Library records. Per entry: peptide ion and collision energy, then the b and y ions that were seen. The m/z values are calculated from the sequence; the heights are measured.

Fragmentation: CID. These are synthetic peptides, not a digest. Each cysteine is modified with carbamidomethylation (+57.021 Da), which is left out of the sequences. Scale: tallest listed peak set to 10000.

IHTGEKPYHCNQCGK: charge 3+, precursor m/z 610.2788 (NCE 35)
> 789.843 10000 <y(13) 2+>
> 739.319 3000 <y(12) 2+>
> 251.150 2400 <b(2)>
> 646.287 800 <y(10) 2+>
> 766.297 500 <y(6)>
> 582.240 400 <y(9) 2+>
> 352.198 300 <b(3)>
> 452.182 300 <y(7) 2+>
> 841.862 300 <b(14) 2+>
> 710.808 200 <y(11) 2+>
> 813.351 200 <b(13) 2+>
> 1163.472 200 <y(9)>
> 532.270 100 <b(9) 2+>
> 538.262 100 <b(5)>
> 903.356 100 <y(7)>

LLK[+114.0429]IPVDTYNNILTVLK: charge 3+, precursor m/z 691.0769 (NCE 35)
> 923.028 10000 <y(15) 2+>
> 745.417 9702 <y(13) 2+>
> 914.567 7100 <y(8)>
> 582.397 5400 <b(4)>
> 573.397 4500 <y(5)>
> 749.917 3201 <b(12) 2+>
> 460.313 3000 <y(4)>
> 801.959 2700 <y(14) 2+>
> 469.313 2500 <b(3)>
> 806.459 2500 <b(13) 2+>
> 800.524 2200 <y(7)>
> 963.059 2100 <b(16) 2+>
> 778.519 1300 <b(6)>
> 589.843 1200 <y(10) 2+>
> 893.545 1100 <b(7)>
> 906.517 1000 <b(15) 2+>
> 539.319 900 <y(9) 2+>
> 994.593 800 <b(8)>
> 1077.630 800 <y(9)>
> 260.197 700 <y(2)>
> 636.353 700 <b(10) 2+>
> 647.356 700 <y(11) 2+>
> 359.265 600 <y(3)>
> 497.800 600 <b(8) 2+>
> 579.332 600 <b(9) 2+>
> 227.175 500 <b(2)>
> 457.787 400 <y(8) 2+>
> 693.375 400 <b(11) 2+>
> 856.983 400 <b(14) 2+>
> 979.570 400 <y(16) 2+>
> 1157.656 300 <b(9)>
> 1178.678 300 <y(10)>
> 1293.705 300 <y(11)>
> 679.450 200 <b(5)>
> 1489.826 200 <y(13)>
> 447.276 100 <b(7) 2+>
> 696.890 100 <y(12) 2+>

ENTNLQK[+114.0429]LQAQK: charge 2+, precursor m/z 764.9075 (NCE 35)
> 587.351 10000 <y(5)>
> 829.489 8901 <y(6)>
> 957.548 8501 <y(7)>
> 474.267 8398 <y(4)>
> 643.365 6099 <y(10) 2+>
> 346.208 6001 <y(3)>
> 700.326 4299 <b(6)>
> 1070.632 3501 <y(8)>
> 1183.607 2800 <b(9)>
> 1055.548 2700 <b(8)>
> 572.267 2100 <b(5)>
> 1184.675 2100 <y(9)>
> 942.464 1899 <b(7)>
> 592.841 1700 <y(9) 2+>
> 1254.644 1700 <b(10)>
> 535.819 1500 <y(8) 2+>
> 1382.702 1500 <b(11)>
> 275.171 1300 <y(2)>
> 691.855 1300 <b(11) 2+>
> 459.183 500 <b(4)>
> 1285.722 500 <y(10)>
> 345.140 300 <b(3)>
> 244.093 200 <b(2)>
> 479.277 200 <y(7) 2+>
> 415.248 100 <y(6) 2+>
> 627.826 100 <b(10) 2+>
> 1399.765 100 <y(11)>

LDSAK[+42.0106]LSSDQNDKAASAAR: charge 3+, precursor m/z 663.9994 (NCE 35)
> 717.353 10000 <y(14) 2+>
> 802.405 5000 <y(15) 2+>
> 881.440 4099 <y(17) 2+>
> 617.295 3101 <y(12) 2+>
> 573.779 1600 <y(11) 2+>
> 837.924 1400 <y(16) 2+>
> 516.265 1300 <y(10) 2+>
> 557.293 1200 <b(5)>
> 475.262 1000 <y(5)>
> 938.953 1000 <y(18) 2+>
> 546.299 900 <y(6)>
> 404.225 800 <y(4)>
> 674.394 500 <y(7)>
> 758.368 500 <b(14) 2+>
> 229.118 300 <b(2)>
> 452.236 300 <y(9) 2+>
> 757.409 300 <b(7)>
> 793.886 300 <b(15) 2+>
> 872.921 300 <b(17) 2+>
> 959.468 300 <b(9)>
> 316.150 200 <b(3)>
> 317.193 200 <y(3)>
> 337.701 200 <y(7) 2+>
> 387.187 200 <b(4)>
> 670.377 200 <b(6)>
> 789.421 200 <y(8)>
> 903.464 200 <y(9)>
> 395.214 100 <y(8) 2+>
> 660.811 100 <y(13) 2+>
> 844.441 100 <b(8)>

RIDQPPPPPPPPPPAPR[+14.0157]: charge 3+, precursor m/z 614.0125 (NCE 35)
> 499.775 10000 <b(9) 2+>
> 451.248 7300 <b(8) 2+>
> 596.827 6499 <b(11) 2+>
> 551.330 6201 <y(5)>
> 470.274 5898 <y(9) 2+>
> 745.436 5698 <y(7)>
> 842.488 5000 <y(8)>
> 518.801 4800 <y(10) 2+>
> 664.380 4800 <y(13) 2+>
> 548.301 4399 <b(10) 2+>
> 421.748 4299 <y(8) 2+>
> 402.722 4199 <b(7) 2+>
> 513.278 3601 <b(4)>
> 567.327 2800 <y(11) 2+>
> 804.436 2500 <b(7)>
> 939.541 2500 <y(9)>
> 648.383 2000 <y(6)>
> 901.489 2000 <b(8)>
> 354.195 1600 <b(6) 2+>
> 998.542 1400 <b(9)>
> 373.221 1200 <y(7) 2+>
> 707.383 1000 <b(6)>
> 385.219 900 <b(3)>
> 305.669 800 <b(5) 2+>
> 189.135 700 <y(1)>
> 826.451 600 <b(16) 2+>
> 324.695 500 <y(6) 2+>
> 454.277 500 <y(4)>
> 645.354 500 <b(12) 2+>
> 728.409 500 <y(14) 2+>
> 276.169 400 <y(5) 2+>
> 777.925 400 <b(15) 2+>
> 1036.594 400 <y(10)>
> 270.192 300 <b(2)>
> 286.187 300 <y(2)>
> 357.224 300 <y(3)>
> 742.406 300 <b(14) 2+>
> 785.922 300 <y(15) 2+>
> 1095.595 300 <b(10)>
> 227.642 200 <y(4) 2+>
> 693.880 200 <b(13) 2+>
> 257.143 100 <b(4) 2+>

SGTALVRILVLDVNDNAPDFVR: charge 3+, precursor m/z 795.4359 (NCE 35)
> 876.486 10000 <b(17) 2+>
> 633.336 7998 <y(5)>
> 1105.594 5498 <b(21) 2+>
> 783.946 3701 <b(15) 2+>
> 737.370 3601 <y(13) 2+>
> 911.567 3501 <b(9)>
> 1047.485 3301 <y(9)>
> 1010.636 2900 <b(10)>
> 669.411 2300 <b(13) 2+>
> 687.836 2300 <y(12) 2+>
> 704.373 2000 <y(6)>
> 840.968 1899 <b(16) 2+>
> 619.877 1801 <b(12) 2+>
> 818.416 1801 <y(7)>
> 933.442 1500 <y(8)>
> 1123.720 1400 <b(11)>
> 505.821 1200 <b(10) 2+>
> 562.364 1000 <b(11) 2+>
> 1261.581 1000 <y(11)>
> 631.294 900 <y(11) 2+>
> 726.433 800 <b(14) 2+>
> 1056.060 800 <b(20) 2+>
> 685.399 700 <b(7)>
> 456.287 600 <b(9) 2+>
> 524.246 600 <y(9) 2+>
> 573.781 600 <y(10) 2+>
> 978.039 600 <y(17) 2+>
> 1238.747 600 <b(12)>
> 421.256 500 <y(3)>
> 1146.554 500 <y(10)>
> 409.711 400 <y(7) 2+>
> 536.283 400 <y(4)>
> 925.013 400 <b(18) 2+>
> 982.526 400 <b(19) 2+>
> 1034.581 400 <y(18) 2+>
> 1337.815 400 <b(13)>
> 274.187 300 <y(2)>
> 928.505 300 <y(16) 2+>
> 1070.100 300 <y(19) 2+>
> 1120.624 300 <y(20) 2+>
> 1374.665 300 <y(12)>
> 399.745 200 <b(8) 2+>
> 430.230 200 <b(5)>
> 529.298 200 <b(6)>
> 850.454 200 <y(15) 2+>
> 1473.733 200 <y(13)>
> 268.645 100 <y(4) 2+>
> 467.225 100 <y(8) 2+>
> 798.483 100 <b(8)>

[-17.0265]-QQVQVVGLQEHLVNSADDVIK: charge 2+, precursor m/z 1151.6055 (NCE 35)
> 1637.849 10000 <y(15)>
> 566.293 8799 <b(5)>
> 1229.627 8599 <b(11)>
> 1441.780 7202 <b(13)>
> 960.500 5698 <y(9)>
> 861.431 5400 <y(8)>
> 1210.643 5200 <y(11)>
> 1073.584 4600 <y(10)>
> 1339.685 4399 <y(12)>
> 1032.060 4299 <y(19) 2+>
> 1342.711 4099 <b(12)>
> 467.225 3999 <b(4)>
> 665.362 3799 <b(6)>
> 918.497 3701 <y(17) 2+>
> 1078.553 3701 <b(20) 2+>
> 1467.744 3601 <y(13)>
> 868.963 3501 <y(16) 2+>
> 1555.823 3401 <b(14)>
> 1736.918 3401 <y(16)>
> 660.356 3301 <y(6)>
> 722.383 3201 <b(7)>
> 1828.919 3201 <b(17)>
> 819.428 2900 <y(15) 2+>
> 982.526 2900 <y(18) 2+>
> 1092.568 2700 <b(10)>
> 1096.089 2600 <y(20) 2+>
> 474.292 2400 <y(4)>
> 747.388 2400 <y(7)>
> 963.526 2300 <b(9)>
> 1022.011 2300 <b(19) 2+>
> 835.467 2200 <b(8)>
> 857.450 2000 <b(16) 2+>
> 589.319 1801 <y(5)>
> 1580.828 1700 <y(14)>
> 821.931 1600 <b(15) 2+>
> 1713.892 1600 <b(16)>
> 1943.946 1600 <b(18)>
> 1642.855 1500 <b(15)>
> 790.918 1400 <y(14) 2+>
> 339.166 1300 <b(3)>
> 778.415 1300 <b(14) 2+>
> 615.317 1200 <b(11) 2+>
> 972.477 1200 <b(18) 2+>
> 734.376 1000 <y(13) 2+>
> 671.859 900 <b(12) 2+>
> 721.394 900 <b(13) 2+>
> 359.265 800 <y(3)>
> 537.295 800 <y(10) 2+>
> 605.825 800 <y(11) 2+>
> 670.346 700 <y(12) 2+>
> 1835.986 600 <y(17)>
> 1964.045 100 <y(18)>

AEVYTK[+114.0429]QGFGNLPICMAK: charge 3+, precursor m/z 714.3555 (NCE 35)
> 921.456 10000 <y(15) 2+>
> 970.990 6899 <y(16) 2+>
> 839.924 6802 <y(14) 2+>
> 719.358 5498 <y(6)>
> 789.400 2700 <y(13) 2+>
> 962.458 2500 <b(16) 2+>
> 668.331 2400 <y(12) 2+>
> 655.312 2000 <b(11) 2+>
> 1003.506 2000 <y(9)>
> 300.155 1899 <b(3)>
> 360.183 1899 <y(6) 2+>
> 832.442 1700 <y(7)>
> 509.221 1500 <y(4)>
> 604.302 1500 <y(11) 2+>
> 806.404 1400 <b(6)>
> 502.257 1300 <y(9) 2+>
> 564.266 1300 <b(5)>
> 575.791 1300 <y(10) 2+>
> 622.305 1300 <y(5)>
> 934.463 1300 <b(7)>
> 569.780 1200 <b(9) 2+>
> 463.219 1100 <b(4)>
> 946.485 900 <y(8)>
> 896.938 800 <b(15) 2+>
> 991.484 800 <b(8)>
> 816.923 700 <b(14) 2+>
> 416.725 600 <y(7) 2+>
> 473.746 600 <y(8) 2+>
> 997.977 600 <b(17) 2+>
> 1138.553 600 <b(9)>
> 496.246 500 <b(8) 2+>
> 598.291 500 <b(10) 2+>
> 349.190 400 <y(3)>
> 467.735 300 <b(7) 2+>
> 1422.701 300 <b(12)>
> 201.087 200 <b(2)>
> 255.114 200 <y(4) 2+>
> 760.381 200 <b(13) 2+>
> 1195.574 200 <b(10)>
> 1207.596 200 <y(11)>
> 218.150 100 <y(2)>
> 1035.511 100 <y(17) 2+>
> 1150.575 100 <y(10)>
> 1309.617 100 <b(11)>
> 1335.655 100 <y(12)>

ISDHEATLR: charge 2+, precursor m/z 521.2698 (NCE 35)
> 464.728 10000 <y(8) 2+>
> 363.698 8301 <y(6) 2+>
> 421.212 6001 <y(7) 2+>
> 589.330 5400 <y(5)>
> 460.288 4500 <y(4)>
> 726.389 1899 <y(6)>
> 841.416 1899 <y(7)>
> 582.252 1500 <b(5)>
> 453.209 1200 <b(4)>
> 928.448 1200 <y(8)>
> 389.251 1000 <y(3)>
> 175.119 600 <y(1)>
> 653.289 600 <b(6)>
> 867.421 500 <b(8)>
> 288.203 400 <y(2)>
> 201.123 300 <b(2)>
> 754.337 300 <b(7)>
> 316.150 100 <b(3)>

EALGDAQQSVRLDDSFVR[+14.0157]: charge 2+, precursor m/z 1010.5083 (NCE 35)
> 767.902 10000 <y(13) 2+>
> 522.303 6201 <y(4)>
> 1498.713 6001 <b(14)>
> 945.987 4099 <y(17) 2+>
> 1383.686 2800 <b(13)>
> 637.330 2400 <y(5)>
> 1831.882 700 <b(17)>
> 752.357 500 <y(6)>
> 865.441 500 <y(7)>
> 853.926 300 <y(15) 2+>
> 910.469 300 <y(16) 2+>
> 668.354 200 <y(11) 2+>
> 825.416 200 <y(14) 2+>
> 1155.575 200 <b(11)>
> 1268.659 200 <b(12)>
> 1732.814 200 <b(16)>
> 732.384 100 <y(12) 2+>

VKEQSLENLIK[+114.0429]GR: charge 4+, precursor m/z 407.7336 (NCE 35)
> 474.278 10000 <y(3)>
> 521.282 4900 <b(9) 2+>
> 510.286 2800 <y(12) 3+>
> 472.270 2500 <y(7) 2+>
> 464.740 2200 <b(8) 2+>
> 294.185 1801 <y(4) 2+>
> 587.362 1600 <y(4)>
> 232.140 1500 <y(2)>
> 572.304 1300 <b(5)>
> 350.727 1200 <y(5) 2+>
> 237.643 1000 <y(3) 2+>
> 528.812 800 <y(8) 2+>
> 466.265 700 <b(11) 3+>
> 228.171 500 <b(2)>
> 243.140 500 <b(4) 2+>
> 343.198 500 <b(6) 2+>
> 357.213 500 <b(3)>
> 467.588 400 <y(11) 3+>
> 577.824 400 <b(10) 2+>
> 485.272 300 <b(4)>
> 928.473 300 <b(8)>
> 286.656 200 <b(5) 2+>
> 381.888 200 <y(9) 3+>
> 685.388 200 <b(6)>
> 700.878 200 <y(11) 2+>
> 814.489 200 <y(6)>
> 175.119 100 <y(1)>
> 315.182 100 <y(7) 3+>
> 352.877 100 <y(8) 3+>
> 700.446 100 <y(5)>

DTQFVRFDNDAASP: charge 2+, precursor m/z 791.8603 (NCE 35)
> 734.347 10000 <y(13) 2+>
> 1380.618 1700 <b(12)>
> 690.813 1300 <b(12) 2+>
> 1467.650 800 <b(13)>
> 655.294 300 <b(11) 2+>
> 747.378 300 <b(6)>
> 992.443 300 <y(9)>
> 1238.544 300 <b(10)>
> 1309.581 300 <b(11)>
> 894.447 200 <b(7)>
> 1009.474 200 <b(8)>
> 1123.517 200 <b(9)>
> 574.247 100 <y(6)>
> 591.277 100 <b(5)>

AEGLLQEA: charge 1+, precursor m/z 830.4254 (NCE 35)
> 741.378 10000 <b(7)>
> 612.335 6401 <b(6)>
> 484.277 2100 <b(5)>
> 630.346 1899 <y(6)>
> 347.156 1700 <y(3)>
> 460.240 1500 <y(4)>
> 371.193 1100 <b(4)>
> 258.108 500 <b(3)>
> 573.324 200 <y(5)>